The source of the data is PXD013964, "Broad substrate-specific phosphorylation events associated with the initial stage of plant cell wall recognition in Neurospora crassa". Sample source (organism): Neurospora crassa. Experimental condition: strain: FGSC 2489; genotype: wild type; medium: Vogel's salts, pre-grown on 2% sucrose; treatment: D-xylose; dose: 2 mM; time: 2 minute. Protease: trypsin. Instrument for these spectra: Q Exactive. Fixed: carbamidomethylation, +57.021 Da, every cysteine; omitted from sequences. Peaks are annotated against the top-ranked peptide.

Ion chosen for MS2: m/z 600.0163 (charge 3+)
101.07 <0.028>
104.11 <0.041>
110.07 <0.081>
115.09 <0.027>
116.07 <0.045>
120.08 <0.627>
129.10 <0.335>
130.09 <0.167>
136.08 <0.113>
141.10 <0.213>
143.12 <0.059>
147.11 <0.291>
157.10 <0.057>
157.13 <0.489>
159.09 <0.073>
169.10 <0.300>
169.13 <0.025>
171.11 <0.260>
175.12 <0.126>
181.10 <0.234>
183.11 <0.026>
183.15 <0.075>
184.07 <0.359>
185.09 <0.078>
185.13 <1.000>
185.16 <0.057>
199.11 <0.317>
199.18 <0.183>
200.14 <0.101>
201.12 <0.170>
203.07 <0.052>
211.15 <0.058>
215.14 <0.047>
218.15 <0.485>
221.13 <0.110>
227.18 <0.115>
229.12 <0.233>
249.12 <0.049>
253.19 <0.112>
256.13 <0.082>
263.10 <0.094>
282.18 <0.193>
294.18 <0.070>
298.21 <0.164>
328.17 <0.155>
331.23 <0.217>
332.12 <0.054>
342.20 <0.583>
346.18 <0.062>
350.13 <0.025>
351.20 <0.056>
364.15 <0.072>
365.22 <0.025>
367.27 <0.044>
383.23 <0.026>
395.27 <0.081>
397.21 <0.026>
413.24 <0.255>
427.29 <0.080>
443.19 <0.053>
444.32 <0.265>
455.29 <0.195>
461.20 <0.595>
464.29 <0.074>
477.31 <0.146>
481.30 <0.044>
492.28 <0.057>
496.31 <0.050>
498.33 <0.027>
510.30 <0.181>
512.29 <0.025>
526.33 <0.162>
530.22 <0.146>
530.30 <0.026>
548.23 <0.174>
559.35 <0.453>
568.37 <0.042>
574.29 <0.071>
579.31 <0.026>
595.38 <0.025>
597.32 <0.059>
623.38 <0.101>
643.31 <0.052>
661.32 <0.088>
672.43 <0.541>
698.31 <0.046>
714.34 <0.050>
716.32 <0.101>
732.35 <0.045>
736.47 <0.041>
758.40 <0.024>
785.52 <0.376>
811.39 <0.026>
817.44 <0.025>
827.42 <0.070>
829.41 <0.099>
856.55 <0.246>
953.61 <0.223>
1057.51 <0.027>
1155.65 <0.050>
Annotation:
120.08,immonium F
129.10,y1-H2O
130.09,y1-NH3
141.10,int(PA-CO)
147.11,y1
157.10,int(SP-CO)
157.13,a2
169.10,int(PA)
171.11,int(PT-CO)
181.10,int(PT-H2O)
183.15,int(LP-CO)
185.09,int(SP)
185.13,b2
199.11,int(PT)
199.18,int(LI-CO)
200.14,y2-H2O
201.12,y2-NH3
203.07,int(DS)
211.15,int(LP)
218.15,y2
221.13,int(TF-CO)
227.18,int(LI)
229.12,int(ID)
249.12,int(TF)
256.13,int(SPA)
263.10,int(FD)
282.18,int(ALP)
298.21,b3
328.17,int(PTF-H2O)
331.23,y3
332.12,int(FDS-H2O)
342.20,int(LID)
346.18,int(PTF)
350.13,int(FDS)
364.15,int(TFD)
367.27,a4
383.23,int(ALPT)
395.27,b4
413.24,int(ALID)
427.29,y4-NH3
444.32,y4
455.29,int(LIDL)
461.20,int(PTFD)
477.31,y9(2+)
496.31,b5
510.30,int(PALID)
548.23,int(PTFDS)
559.35,y5
623.38,int(PALIDL)
672.43,y6
785.52,y7
827.42,b8-H2O
856.55,y8
953.61,y9
Candidates, best first:
  IALPTFDSPALIDLIAK (very high, 99%)
Modifications: none
Monoisotopic mass: 1797.0288 Da
Precursor mass error: -1.0 ppm
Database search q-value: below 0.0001
Species: Neurospora crassa